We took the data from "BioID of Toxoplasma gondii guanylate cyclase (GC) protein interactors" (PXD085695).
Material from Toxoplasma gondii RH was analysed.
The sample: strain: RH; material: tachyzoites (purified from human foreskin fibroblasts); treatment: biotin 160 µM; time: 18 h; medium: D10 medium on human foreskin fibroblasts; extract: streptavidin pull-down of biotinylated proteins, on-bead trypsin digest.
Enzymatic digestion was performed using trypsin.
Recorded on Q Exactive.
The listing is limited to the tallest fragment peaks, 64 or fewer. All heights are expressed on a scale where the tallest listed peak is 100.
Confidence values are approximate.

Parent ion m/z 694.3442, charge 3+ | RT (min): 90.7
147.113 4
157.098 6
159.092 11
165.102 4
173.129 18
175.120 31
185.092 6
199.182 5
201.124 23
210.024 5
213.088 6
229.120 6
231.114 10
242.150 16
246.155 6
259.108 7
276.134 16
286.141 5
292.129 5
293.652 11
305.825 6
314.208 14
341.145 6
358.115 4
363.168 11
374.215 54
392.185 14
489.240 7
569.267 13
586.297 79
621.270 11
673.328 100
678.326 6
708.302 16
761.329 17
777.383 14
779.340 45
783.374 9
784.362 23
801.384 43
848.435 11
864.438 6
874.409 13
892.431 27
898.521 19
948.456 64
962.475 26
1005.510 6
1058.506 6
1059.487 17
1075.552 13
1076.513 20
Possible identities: {"SPTMYQALIQFQSPDQAR": "99%"}
Mods: none
Theoretical neutral mass: 2080.0048 Da
Mass error: +2.9 ppm
Bond coverage: 14 of 17
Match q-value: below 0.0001
Protein's organism: Toxoplasma gondii
Neutral mass: 2080.011 Da
Peak assignments: y1 +R 175.120 | y2 +A 246.155 | y3 +Q 374.215 | y4 +D 489.240 | y5 +P 586.297 | y5++ 293.652 | y6 +S 673.328 | y7 +Q 801.384 | y8 +F 948.456 | y9 +Q 1076.513 | b2 +SP 185.092 | b3 +T 286.141 | b6 +MYQ 708.302 | b7 +A 779.340 | b8 +L 892.431 | b9 +I 1005.510 | y5-NH3 569.267 | y7-H2O 783.374 | y7-NH3 784.362 | y9-H2O 1058.506 | y9-NH3 1059.487 | b7-H2O 761.329 | b8-H2O 874.409 | a2 157.098 | PD internal 213.088 | IQ internal 242.150 | QF internal 276.134 | YQ internal 292.129 | PDQ internal 341.145 | YQA internal 363.168 | PTMYQ internal 621.270